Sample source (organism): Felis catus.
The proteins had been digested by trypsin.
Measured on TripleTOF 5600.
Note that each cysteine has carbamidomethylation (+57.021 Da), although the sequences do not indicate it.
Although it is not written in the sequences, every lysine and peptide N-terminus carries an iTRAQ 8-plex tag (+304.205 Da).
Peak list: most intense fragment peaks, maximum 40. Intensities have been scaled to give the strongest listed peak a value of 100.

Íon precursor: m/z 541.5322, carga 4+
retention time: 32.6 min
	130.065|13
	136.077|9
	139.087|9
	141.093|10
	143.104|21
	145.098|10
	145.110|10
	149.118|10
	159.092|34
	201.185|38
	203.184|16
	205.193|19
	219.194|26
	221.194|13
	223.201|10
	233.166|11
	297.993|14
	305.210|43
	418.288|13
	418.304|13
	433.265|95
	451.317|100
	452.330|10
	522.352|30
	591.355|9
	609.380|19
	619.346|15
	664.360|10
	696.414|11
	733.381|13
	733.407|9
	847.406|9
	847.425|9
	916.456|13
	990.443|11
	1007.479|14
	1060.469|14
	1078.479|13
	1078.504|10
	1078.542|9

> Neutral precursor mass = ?
By the relation M = (m/z − 1.00728) × 4, M is 2162.100 Da.

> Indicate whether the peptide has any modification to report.
No, there is none to report.

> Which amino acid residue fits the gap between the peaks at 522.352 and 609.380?
The gap comes to 87.028. The residue that fits is serine (S), residue mass 87.032.

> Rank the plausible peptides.
QWNNCAFLESSAK
P(correct): 99%

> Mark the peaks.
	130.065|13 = unknown
	136.077|9 = unknown
	139.087|9 = unknown
	141.093|10 = unknown
	143.104|21 = unknown
	145.098|10 = unknown
	145.110|10 = unknown
	149.118|10 = unknown
	159.092|34 = immonium W
	201.185|38 = unknown
	203.184|16 = unknown
	205.193|19 = unknown
	219.194|26 = unknown
	221.194|13 = unknown
	223.201|10 = unknown
	233.166|11 = unknown
	297.993|14 = unknown
	305.210|43 = cleaved tag
	418.288|13 = unknown
	418.304|13 = unknown
	433.265|95 = b1
	451.317|100 = y1
	452.330|10 = unknown
	522.352|30 = y2
	591.355|9 = a2
	609.380|19 = y3
	619.346|15 = b2
	664.360|10 = unknown
	696.414|11 = y4
	733.381|13 = b3
	733.407|9 = unknown
	847.406|9 = unknown
	847.425|9 = b4
	916.456|13 = unknown
	990.443|11 = b5-NH3
	1007.479|14 = b5
	1060.469|14 = b6-H2O
	1078.479|13 = unknown
	1078.504|10 = b6
	1078.542|9 = unknown